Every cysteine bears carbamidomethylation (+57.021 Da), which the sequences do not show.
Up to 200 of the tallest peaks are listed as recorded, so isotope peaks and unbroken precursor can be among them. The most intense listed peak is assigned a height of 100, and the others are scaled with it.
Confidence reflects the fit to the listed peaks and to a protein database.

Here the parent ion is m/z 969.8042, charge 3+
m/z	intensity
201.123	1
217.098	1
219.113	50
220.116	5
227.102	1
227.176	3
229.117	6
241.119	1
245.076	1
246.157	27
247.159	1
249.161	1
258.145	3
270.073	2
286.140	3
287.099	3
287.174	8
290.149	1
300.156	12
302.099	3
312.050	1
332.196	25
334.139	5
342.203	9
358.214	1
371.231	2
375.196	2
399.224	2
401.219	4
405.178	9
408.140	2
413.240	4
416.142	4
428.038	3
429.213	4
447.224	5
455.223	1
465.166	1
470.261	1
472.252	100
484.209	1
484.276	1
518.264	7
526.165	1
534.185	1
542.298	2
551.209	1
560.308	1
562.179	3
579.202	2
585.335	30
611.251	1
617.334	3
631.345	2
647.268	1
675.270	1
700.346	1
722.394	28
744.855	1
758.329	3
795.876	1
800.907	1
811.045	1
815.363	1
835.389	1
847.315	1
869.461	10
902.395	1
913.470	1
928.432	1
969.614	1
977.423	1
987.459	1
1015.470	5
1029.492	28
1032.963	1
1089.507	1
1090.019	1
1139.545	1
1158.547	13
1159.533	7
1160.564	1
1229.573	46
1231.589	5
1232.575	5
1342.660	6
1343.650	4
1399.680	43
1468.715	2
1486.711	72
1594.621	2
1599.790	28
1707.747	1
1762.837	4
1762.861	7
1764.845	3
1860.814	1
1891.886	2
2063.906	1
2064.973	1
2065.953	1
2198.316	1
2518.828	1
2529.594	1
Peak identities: 246.157 y2+, 375.196 y3+, 472.252 y4+, 585.335 y5+, 722.394 y6+, 869.461 y7+, 1029.492 y8+, 1229.573 y10+, 1342.660 y11+, 1399.680 y12+, 700.346 y12++, 1486.711 y13+, 1599.790 y14+, 1762.861 y15+, 1891.886 y16+, 1089.507 y19++, 219.113 b2+, 332.196 b3+, 560.308 b5+, 631.345 b6+, 455.223 y4-NH3+, 542.298 b5-H2O+, 201.123 internal LS, 227.102 internal PE, 227.176 internal IL, 229.117 internal LD, 245.076 internal DE, 258.145 internal LSG, 286.140 internal DAV, 287.099 internal NGD, 300.156 internal LDA, 302.099 internal GDE, 342.203 internal ILD, 371.231 internal LSGL, 399.224 internal LDAV, 408.140 internal DEY, 413.240 internal AILD, 416.142 internal NGDE, 220.116 b2+ M+1, 247.159 y2+ M+1
Assignment: FAILDAVNGDEYLSGLAECFHLPEAR
Conf.: fair, 65%
Competing matches: FAIIDAVNGDEYLSGLAECFHLPEAR (speculative, 30%)
I/L variants: identical fragment masses.
Precursor neutral mass: 2906.391 Da

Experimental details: Digestion protease: trypsin.